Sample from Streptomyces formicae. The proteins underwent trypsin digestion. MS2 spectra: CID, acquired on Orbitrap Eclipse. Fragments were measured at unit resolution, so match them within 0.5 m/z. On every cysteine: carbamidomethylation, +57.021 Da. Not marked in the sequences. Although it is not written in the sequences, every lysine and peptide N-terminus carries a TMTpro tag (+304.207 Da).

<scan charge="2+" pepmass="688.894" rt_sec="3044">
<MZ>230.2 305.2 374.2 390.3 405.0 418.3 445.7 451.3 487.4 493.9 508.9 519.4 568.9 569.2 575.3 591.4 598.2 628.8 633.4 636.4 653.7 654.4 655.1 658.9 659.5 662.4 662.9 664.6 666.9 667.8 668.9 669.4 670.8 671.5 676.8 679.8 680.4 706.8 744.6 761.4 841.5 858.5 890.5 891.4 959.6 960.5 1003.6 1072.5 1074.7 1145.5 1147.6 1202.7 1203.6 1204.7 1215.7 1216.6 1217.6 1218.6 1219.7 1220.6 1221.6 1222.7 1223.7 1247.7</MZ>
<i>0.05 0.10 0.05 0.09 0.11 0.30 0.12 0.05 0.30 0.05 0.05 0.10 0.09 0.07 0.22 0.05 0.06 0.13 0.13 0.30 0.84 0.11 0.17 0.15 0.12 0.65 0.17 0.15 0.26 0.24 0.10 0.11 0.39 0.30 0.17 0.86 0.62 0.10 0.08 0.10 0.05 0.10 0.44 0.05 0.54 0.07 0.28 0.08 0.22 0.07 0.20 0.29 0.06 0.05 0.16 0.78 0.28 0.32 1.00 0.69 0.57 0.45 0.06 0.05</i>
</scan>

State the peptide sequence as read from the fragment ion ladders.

The 2+ precursor ion, m/z 688.894, has neutral mass 1375.773 Da.

The y-ion series, read from the C-terminus, with a start of 19.018 (water plus a proton):
y? 374.2: +355.2 = a stretch of undetermined residues
y? 487.4: +113.2 = L/I
y? 858.5: +371.1 = a stretch of undetermined residues
y? 959.6: +101.1 = T
From the final y ion to the full peptide (MH+): 417.2 = L/I with the terminal +304.21

b ions: N-terminus first, starting mass one proton (1.007):
b1 418.3: +417.3 = L/I with the terminal +304.21
b2 519.4: +101.1 = T
b3 633.4: +114.0 = N
b4 761.4: +128.0 = Q
b5 890.5: +129.1 = E
b6 1003.6: +113.1 = L/I
b7 1074.7: +71.1 = A
b8 1202.7: +128.0 = Q
How far from the last b ion to MH+ minus water? 156.1 = R

The assignment is LTNQELAQR, and calculation gives its mass as 1375.774 Da. Caveat: nothing in these steps tells L from I.

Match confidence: 99%
Fragment assignments: 374.2: y3 +AQR; 487.4: y4 +L; 858.5: y7 +NQE; 959.6: y8 +T; 418.3: b1 +L; 519.4: b2 +T; 633.4: b3 +N; 761.4: b4 +Q; 890.5: b5 +E; 1003.6: b6 +L; 1074.7: b7 +A; 1202.7: b8 +Q; 841.5: y7-NH3; 390.3: a1; 679.8: precursor-H2O²⁺; 891.4: b5 13C; 960.5: y8 13C; 1203.6: b8 13C